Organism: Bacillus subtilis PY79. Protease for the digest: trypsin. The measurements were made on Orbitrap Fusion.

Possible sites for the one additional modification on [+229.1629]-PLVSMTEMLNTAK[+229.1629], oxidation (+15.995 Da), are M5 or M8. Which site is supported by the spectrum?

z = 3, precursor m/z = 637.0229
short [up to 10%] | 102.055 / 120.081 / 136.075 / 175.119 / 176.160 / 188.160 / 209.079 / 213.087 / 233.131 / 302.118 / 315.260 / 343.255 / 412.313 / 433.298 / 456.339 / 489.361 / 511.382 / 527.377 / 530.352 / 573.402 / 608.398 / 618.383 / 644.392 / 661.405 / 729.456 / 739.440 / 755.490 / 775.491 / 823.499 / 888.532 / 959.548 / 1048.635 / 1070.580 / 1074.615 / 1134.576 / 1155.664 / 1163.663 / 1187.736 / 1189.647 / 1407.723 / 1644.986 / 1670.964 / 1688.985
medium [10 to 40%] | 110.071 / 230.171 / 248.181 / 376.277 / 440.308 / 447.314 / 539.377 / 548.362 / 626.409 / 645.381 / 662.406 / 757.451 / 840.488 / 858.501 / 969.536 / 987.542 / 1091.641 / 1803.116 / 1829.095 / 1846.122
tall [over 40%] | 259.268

When tested against b_5 at 757.451, b_6 at 858.501 and b_7 at 987.542, the placement at M8 holds and the placement at M5 does not. The site is M8, and the peptide is written [+229.1629]-PLVSMTEM[+15.9949]LNTAK[+229.1629].

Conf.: 98%
Marked peaks:
102.055  imm(E)
230.171  whole tag
376.277  y_1
412.313  a_2
440.308  b_2
447.314  y_2
511.382  a_3
530.352  y_3-H2O
539.377  b_3
548.362  y_3
608.398  b_4-H2O
626.409  b_4
644.392  y_4-H2O
645.381  y_4-NH3
662.406  y_4
729.456  a_5
739.440  b_5-H2O
757.451  b_5
775.491  y_5
840.488  b_6-H2O
858.501  b_6
959.548  a_7
969.536  b_7-H2O
987.542  b_7
1070.580  b_8-CH4SO
1134.576  b_8